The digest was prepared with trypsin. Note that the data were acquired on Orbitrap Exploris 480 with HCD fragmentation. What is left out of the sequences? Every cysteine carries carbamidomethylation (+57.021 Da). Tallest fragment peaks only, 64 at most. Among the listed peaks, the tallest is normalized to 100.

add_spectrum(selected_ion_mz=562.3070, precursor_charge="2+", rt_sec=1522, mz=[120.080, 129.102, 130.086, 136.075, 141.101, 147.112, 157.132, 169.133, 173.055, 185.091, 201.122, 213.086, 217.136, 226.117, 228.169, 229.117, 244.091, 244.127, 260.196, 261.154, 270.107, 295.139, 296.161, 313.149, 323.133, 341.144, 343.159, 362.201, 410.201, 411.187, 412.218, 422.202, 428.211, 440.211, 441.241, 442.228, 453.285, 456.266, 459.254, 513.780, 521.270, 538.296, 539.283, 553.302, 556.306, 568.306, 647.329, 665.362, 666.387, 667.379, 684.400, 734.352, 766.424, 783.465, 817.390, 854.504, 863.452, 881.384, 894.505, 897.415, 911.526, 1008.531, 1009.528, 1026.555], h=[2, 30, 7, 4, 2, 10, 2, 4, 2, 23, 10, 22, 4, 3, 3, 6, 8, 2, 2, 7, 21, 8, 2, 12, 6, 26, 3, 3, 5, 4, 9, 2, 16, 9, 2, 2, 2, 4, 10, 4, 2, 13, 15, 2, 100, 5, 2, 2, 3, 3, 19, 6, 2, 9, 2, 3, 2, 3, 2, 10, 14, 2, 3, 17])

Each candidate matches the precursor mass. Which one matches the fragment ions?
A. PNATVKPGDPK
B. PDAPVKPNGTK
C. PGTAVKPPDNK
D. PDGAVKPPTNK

Best fit: D
b and y ions with a match: 3 for A, 6 for B, 5 for C and 19 for D.

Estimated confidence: high, 99%
Matched peaks: y1-H2O at 129.102; y1-NH3 at 130.086; y1 at 147.112; internal DG at 173.055; a2 at 185.091; b2 at 213.086; internal VK at 228.169; internal DGA at 244.091; y2-NH3 at 244.127; y2 at 261.154; b3 at 270.107; internal PPT at 296.161; a4 at 313.149; b4-H2O at 323.133; b4 at 341.144; internal DGAV at 343.159; y3 at 362.201; internal PPTN at 410.201; a5 at 412.218; b5-H2O at 422.202; b5 at 440.211; y4-H2O at 441.241; y4-NH3 at 442.228; y9++ at 456.266; y4 at 459.254; y10++ at 513.780; y5-H2O at 538.296; y5-NH3 at 539.283; precursor-H2O++ at 553.302; y5 at 556.306; b6 at 568.306; b7 at 665.362; y6-H2O at 666.387; y6-NH3 at 667.379; y6 at 684.400; y7 at 783.465; y8 at 854.504; b9 at 863.452; y9-NH3 at 894.505; y9 at 911.526; y10-NH3 at 1009.528; y10 at 1026.555